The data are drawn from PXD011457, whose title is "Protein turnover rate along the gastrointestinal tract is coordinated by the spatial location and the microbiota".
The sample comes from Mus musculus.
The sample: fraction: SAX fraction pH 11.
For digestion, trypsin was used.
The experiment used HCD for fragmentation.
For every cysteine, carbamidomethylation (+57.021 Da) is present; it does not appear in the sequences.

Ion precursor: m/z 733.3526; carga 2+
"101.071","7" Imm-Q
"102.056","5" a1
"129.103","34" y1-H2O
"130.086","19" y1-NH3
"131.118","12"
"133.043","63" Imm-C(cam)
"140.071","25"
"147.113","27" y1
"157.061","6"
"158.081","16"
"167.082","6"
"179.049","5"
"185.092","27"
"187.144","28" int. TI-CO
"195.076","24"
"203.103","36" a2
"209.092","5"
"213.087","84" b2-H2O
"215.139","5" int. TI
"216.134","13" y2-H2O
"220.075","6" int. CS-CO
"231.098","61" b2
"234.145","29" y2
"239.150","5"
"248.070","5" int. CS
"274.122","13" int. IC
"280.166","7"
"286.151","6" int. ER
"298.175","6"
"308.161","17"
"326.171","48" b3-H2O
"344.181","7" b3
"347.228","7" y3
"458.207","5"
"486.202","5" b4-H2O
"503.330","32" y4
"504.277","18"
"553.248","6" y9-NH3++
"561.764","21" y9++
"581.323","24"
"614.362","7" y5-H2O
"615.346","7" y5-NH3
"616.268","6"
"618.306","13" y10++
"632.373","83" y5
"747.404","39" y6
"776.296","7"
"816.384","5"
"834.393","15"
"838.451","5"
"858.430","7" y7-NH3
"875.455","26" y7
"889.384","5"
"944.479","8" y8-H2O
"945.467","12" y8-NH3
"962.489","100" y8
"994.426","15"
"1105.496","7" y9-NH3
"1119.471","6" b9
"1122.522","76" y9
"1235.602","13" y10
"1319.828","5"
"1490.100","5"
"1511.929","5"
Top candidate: ETICSQDERISK
How sure: near certain
Molecular formula: C58H100N18O24S
Precursor error: +1.9 ppm
Share of listed intensity explained: 78%
Bond coverage: 10 of 11
Taxon: Mus musculus
Measured neutral mass: 1464.691 Da